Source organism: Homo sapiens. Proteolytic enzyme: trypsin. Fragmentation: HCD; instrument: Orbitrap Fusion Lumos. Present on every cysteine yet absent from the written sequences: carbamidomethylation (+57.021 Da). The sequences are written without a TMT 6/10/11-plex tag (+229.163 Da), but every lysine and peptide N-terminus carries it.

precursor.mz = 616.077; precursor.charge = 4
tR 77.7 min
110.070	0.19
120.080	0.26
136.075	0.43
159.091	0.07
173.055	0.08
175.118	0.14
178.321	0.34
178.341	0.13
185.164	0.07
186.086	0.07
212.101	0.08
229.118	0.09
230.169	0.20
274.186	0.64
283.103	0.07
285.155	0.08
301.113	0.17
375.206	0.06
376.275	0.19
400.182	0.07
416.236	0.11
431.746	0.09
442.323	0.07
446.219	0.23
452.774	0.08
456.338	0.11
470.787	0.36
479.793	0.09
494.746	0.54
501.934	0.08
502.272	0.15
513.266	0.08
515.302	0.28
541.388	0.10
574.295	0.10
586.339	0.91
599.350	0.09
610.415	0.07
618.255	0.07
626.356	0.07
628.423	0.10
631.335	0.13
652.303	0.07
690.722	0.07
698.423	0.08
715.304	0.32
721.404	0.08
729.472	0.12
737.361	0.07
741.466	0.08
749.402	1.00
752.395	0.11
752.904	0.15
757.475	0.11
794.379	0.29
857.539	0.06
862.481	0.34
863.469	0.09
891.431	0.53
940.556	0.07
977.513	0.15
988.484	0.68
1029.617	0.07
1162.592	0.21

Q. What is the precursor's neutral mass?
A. That works out to 2460.279 Da: (m/z − 1.00728) × 4.

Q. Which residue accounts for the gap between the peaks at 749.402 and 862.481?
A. The distance between the peaks is 113.079, which fits the residue mass of leucine or isoleucine (L/I), 113.084.

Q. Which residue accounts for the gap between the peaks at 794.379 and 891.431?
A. The spacing comes out at 97.052. That corresponds to proline (P), residue mass 97.053.

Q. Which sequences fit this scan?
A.
* GEVAYIDGQVLVPPGYGQDVR	99%

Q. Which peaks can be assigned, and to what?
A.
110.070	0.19 ?
120.080	0.26 ?
136.075	0.43 imm(Y)
159.091	0.07 ?
173.055	0.08 internal-DG
175.118	0.14 y1
178.321	0.34 ?
178.341	0.13 ?
185.164	0.07 ?
186.086	0.07 internal-GQ
212.101	0.08 ?
229.118	0.09 internal-EV
230.169	0.20 whole tag
274.186	0.64 y2
283.103	0.07 ?
285.155	0.08 internal-GQV
301.113	0.17 internal-DGQ
375.206	0.06 ?
376.275	0.19 ?
400.182	0.07 internal-DGQV
416.236	0.11 b2
431.746	0.09 ?
442.323	0.07 ?
446.219	0.23 y8²⁺
452.774	0.08 ?
456.338	0.11 ?
470.787	0.36 ?
479.793	0.09 ?
494.746	0.54 y9²⁺
501.934	0.08 ?
502.272	0.15 ?
513.266	0.08 ?
515.302	0.28 b3
541.388	0.10 ?
574.295	0.10 y5
586.339	0.91 b4
599.350	0.09 ?
610.415	0.07 ?
618.255	0.07 internal-PGYGQD
626.356	0.07 ?
628.423	0.10 ?
631.335	0.13 ?
652.303	0.07 ?
690.722	0.07 ?
698.423	0.08 ?
715.304	0.32 ?
721.404	0.08 a5
729.472	0.12 ?
737.361	0.07 y6
741.466	0.08 ?
749.402	1.00 b5
752.395	0.11 ?
752.904	0.15 ?
757.475	0.11 ?
794.379	0.29 y7
857.539	0.06 ?
862.481	0.34 b6
863.469	0.09 ?
891.431	0.53 y8
940.556	0.07 ?
977.513	0.15 b7
988.484	0.68 y9
1029.617	0.07 ?
1162.592	0.21 b9